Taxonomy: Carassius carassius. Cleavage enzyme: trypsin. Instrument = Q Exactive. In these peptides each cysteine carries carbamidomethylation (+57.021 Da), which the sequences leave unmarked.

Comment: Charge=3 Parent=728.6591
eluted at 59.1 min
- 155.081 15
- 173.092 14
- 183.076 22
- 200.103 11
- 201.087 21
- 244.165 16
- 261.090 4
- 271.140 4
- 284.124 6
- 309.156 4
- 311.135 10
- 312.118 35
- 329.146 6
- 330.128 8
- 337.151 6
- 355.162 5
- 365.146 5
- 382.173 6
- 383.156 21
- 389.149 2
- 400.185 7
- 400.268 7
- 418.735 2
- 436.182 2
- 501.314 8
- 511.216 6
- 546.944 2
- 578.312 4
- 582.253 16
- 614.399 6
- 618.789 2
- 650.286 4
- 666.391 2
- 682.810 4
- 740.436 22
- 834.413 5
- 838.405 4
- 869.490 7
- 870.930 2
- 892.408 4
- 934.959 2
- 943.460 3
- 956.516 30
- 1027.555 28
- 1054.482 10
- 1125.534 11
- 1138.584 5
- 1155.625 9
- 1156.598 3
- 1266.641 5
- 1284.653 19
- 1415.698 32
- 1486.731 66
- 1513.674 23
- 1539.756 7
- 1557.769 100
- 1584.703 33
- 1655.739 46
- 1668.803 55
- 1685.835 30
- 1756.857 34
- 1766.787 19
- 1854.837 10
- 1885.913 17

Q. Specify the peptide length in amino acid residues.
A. It contains 20 residues.

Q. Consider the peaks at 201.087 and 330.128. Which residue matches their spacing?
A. The match is glutamate (E): gap 129.041, residue mass 129.043.

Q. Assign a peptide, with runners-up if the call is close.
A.
1) EAEAQAAMEQASEGS(ph)LTRPK 98%

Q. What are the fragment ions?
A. 173.092: a2, 183.076: b2-H2O, 200.103: int AQ, 201.087: b2, 244.165: y2, 261.090: int ME, 271.140: int AQA, 311.135: int EAQ-H2O, 312.118: b3-H2O, 329.146: int EAQ, 330.128: b3, 383.156: b4-H2O, 389.149: int MEQ, 400.185: int AEAQ, 400.268: y3, 501.314: y4, 511.216: b5-H2O, 578.312: y11-H3PO4^2, 582.253: b6-H2O, 614.399: y5, 618.789: y11-NH3^2, 682.810: y12-H2O^2, 740.436: y7-H3PO4, 838.405: y7, 869.490: y8-H3PO4, 892.408: y16^2, 943.460: y18-H3PO4^2, 956.516: y9-H3PO4, 1027.555: y10-H3PO4, 1054.482: y9, 1125.534: y10, 1155.625: y11-H3PO4, 1284.653: y12-H3PO4, 1415.698: y13-H3PO4, 1486.731: y14-H3PO4, 1513.674: y13, 1557.769: y15-H3PO4, 1584.703: y14, 1655.739: y15, 1685.835: y16-H3PO4, 1756.857: y17-H3PO4, 1766.787: y16-NH3, 1854.837: y17, 1885.913: y18-H3PO4

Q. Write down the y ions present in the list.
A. y2, y3, y4, y5, y7, y9, y10, y13, y14, y15, y16 and y17.

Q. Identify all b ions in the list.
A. b2 and b3.